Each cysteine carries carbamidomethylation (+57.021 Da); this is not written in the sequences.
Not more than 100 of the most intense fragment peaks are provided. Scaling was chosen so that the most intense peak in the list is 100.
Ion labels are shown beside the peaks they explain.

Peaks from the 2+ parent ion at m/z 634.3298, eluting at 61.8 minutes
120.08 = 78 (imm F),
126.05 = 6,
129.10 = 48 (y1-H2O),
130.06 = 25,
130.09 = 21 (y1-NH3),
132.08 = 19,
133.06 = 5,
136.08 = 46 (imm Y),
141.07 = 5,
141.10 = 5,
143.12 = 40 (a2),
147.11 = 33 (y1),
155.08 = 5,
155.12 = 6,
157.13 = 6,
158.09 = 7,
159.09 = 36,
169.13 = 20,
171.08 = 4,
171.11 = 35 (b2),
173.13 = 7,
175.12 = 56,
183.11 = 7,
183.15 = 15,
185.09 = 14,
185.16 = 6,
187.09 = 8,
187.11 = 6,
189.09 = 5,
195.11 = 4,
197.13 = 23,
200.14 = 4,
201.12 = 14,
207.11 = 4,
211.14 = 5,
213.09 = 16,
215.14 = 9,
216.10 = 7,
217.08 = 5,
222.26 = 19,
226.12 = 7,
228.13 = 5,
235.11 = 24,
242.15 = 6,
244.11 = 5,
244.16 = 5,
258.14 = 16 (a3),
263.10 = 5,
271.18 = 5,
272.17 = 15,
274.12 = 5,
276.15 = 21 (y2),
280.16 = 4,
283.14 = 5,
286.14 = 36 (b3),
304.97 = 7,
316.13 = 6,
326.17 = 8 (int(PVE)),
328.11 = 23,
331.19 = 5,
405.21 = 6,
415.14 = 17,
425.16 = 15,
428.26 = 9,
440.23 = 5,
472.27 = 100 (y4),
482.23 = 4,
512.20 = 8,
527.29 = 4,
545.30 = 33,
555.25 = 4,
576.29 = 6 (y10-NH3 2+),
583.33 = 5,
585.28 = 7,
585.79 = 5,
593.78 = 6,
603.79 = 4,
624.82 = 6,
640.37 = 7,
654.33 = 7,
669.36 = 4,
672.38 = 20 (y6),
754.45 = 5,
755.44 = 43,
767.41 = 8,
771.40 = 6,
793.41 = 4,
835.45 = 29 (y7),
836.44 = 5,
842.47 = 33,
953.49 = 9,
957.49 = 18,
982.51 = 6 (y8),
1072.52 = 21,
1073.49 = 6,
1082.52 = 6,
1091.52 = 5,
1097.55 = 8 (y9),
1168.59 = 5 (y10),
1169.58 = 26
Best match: VADFYSLPVEK (0.99)
Mods: none; Molecular formula: C60H90N12O18; Error: -3.6 ppm; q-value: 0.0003; Protein: Ubiquitin carboxyl-terminal hydrolase 40 (Usp40, Q8BWR4); Residues: 1106-1116; Precursor neutral mass: 1266.645 Da

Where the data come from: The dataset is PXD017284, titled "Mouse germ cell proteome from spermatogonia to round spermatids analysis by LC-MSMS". The sample derives from Mus musculus. The digest was prepared with trypsin. Spectra were acquired by HCD fragmentation; the instrument was Q Exactive HF.